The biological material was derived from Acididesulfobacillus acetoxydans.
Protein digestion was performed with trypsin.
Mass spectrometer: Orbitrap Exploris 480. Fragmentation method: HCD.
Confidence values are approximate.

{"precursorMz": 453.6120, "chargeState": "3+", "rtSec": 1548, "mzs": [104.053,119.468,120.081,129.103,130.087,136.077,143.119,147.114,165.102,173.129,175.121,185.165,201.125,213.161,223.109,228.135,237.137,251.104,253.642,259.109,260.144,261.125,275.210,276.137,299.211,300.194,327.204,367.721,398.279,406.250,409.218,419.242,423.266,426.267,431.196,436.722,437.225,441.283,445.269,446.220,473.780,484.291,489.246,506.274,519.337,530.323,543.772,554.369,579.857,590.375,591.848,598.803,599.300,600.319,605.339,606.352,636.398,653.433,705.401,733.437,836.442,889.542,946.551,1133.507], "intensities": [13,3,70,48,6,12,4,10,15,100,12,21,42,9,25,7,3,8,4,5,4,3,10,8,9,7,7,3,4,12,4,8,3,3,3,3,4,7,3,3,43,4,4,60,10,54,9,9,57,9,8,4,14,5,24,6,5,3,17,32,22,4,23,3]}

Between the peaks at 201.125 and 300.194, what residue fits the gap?
Observed 99.069, residue mass 99.068, matched to valine (V).

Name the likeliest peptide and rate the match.
#1 SLVLGGVKVPYAR - 0.99

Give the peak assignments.
173.129  a2
506.274  y4
579.857  y11^2
530.323  y10^2
473.780  y9^2
201.125  b2
733.437  y6
605.339  y5
946.551  y9
185.165  int(LV-CO)
175.121  y1
136.077  imm(Y)
213.161  int(LV)
300.194  b3
228.135  int(LGG)
327.204  int(VLGG)
636.398  y12^2
253.642  y4^2
489.246  y4-NH3
409.218  y3
445.269  y8^2
261.125  int(PY)
Likely also present: FQSYMDALMKK [z=3] - y1 147.114, y2 275.210, b2 276.137, y3 406.250, y4 519.337, y5 590.375, y6 705.401, y7 836.442